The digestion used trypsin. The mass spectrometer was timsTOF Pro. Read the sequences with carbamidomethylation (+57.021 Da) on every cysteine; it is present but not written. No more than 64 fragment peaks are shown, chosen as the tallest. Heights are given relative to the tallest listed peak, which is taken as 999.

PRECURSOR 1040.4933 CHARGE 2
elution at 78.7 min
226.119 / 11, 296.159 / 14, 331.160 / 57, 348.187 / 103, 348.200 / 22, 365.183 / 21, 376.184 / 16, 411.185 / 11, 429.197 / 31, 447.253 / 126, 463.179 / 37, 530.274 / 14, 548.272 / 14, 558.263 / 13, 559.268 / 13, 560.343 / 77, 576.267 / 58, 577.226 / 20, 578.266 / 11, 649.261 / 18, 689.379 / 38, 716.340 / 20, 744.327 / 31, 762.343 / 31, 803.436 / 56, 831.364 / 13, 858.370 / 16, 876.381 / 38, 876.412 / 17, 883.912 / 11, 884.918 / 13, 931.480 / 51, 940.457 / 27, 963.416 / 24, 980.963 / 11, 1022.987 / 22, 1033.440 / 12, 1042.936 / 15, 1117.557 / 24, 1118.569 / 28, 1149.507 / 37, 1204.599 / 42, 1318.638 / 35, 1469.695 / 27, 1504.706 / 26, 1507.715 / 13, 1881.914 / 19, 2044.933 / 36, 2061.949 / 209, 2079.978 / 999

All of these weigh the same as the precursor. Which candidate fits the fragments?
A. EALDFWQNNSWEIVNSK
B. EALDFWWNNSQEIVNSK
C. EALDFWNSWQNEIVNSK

Candidate C. Matches (b and y ions) = 11 for A, 11 for B and 18 for C.

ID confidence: 99%
Peak labels: {"2079.978": "p", "447.253": "y4", "348.187": "y3", "560.343": "y5", "576.267": "b5", "331.160": "y3-17", "803.436": "y7", "931.480": "y8", "1204.599": "y10", "689.379": "y6", "876.381": "b7", "1149.507": "b9", "1318.638": "y11", "762.343": "b6", "429.197": "b4", "744.327": "b6-18", "1118.569": "y9+i", "940.457": "y15^2", "1504.706": "y12", "963.416": "b8", "1117.557": "y9", "376.184": "int(LDF)", "858.370": "b7-18", "548.272": "a5", "296.159": "b3-18", "558.263": "b5-18", "411.185": "b4-18", "883.912": "y14^2"}